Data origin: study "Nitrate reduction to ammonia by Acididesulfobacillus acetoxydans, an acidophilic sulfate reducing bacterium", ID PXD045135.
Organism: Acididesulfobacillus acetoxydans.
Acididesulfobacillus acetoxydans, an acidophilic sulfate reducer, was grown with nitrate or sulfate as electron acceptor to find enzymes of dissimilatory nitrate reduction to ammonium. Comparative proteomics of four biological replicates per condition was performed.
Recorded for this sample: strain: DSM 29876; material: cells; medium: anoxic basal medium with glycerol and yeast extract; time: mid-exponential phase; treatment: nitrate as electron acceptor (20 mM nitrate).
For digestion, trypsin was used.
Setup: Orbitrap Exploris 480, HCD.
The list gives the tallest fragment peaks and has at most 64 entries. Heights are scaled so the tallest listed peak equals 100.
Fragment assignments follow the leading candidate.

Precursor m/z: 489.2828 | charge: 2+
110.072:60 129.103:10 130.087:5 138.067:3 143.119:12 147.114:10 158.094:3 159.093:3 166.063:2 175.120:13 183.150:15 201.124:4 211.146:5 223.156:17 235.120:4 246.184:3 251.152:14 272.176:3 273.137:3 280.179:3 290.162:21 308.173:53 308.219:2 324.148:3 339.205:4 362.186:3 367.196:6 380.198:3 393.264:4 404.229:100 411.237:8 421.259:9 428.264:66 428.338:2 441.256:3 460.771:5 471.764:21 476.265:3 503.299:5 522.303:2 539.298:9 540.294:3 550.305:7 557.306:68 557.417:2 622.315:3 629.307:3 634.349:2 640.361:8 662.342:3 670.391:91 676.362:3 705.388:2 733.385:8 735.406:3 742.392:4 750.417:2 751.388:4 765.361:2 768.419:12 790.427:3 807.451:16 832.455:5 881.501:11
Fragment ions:
ion	m/z
y1	175.120
y4	428.264
y5	557.306
y6	670.391
y7	807.451
y7++	404.229
y8++	460.771
b3	308.173
b4	421.259
b5	550.305
y1-NH3	158.094
y4-NH3	411.237
y5-H2O	539.298
y7-NH3	790.427
b3-H2O	290.162
a2	143.119
a3	280.179
a4	393.264
a5	522.303
int(LH-CO)	223.156
int(LH)	251.152
int(HIE-H2O)	362.186
int(HIE)	380.198
H immonium	110.072
Possible identities: {"GLHIEPGVR": "99%"}
Theoretical neutral mass: 976.5454 Da; Mass error: +5.8 ppm; Intensity explained: 75%; Backbone bonds with an ion: 6 of 8; Taxon: Acididesulfobacillus acetoxydans; Measured neutral mass: 976.551 Da; Order taken from the database: P6-V8